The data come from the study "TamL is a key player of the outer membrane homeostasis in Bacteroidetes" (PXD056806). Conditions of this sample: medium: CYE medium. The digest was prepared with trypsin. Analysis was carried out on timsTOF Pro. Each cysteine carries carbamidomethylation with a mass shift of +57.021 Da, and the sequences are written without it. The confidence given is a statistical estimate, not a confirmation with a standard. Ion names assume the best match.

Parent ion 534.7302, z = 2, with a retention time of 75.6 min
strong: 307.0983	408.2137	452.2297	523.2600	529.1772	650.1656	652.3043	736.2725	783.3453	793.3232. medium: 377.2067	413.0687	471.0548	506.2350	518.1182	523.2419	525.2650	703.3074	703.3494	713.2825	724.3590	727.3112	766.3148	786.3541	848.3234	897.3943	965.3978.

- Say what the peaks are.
  - y3, 452.2297
- y4-NH3, 506.2350
- y4, 523.2600
- b5-NH3, 529.1772
- y5, 652.3043
- y6-NH3, 766.3148
- y6, 783.3453
- y7, 897.3943

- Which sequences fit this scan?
  NGNMEANYR [99%]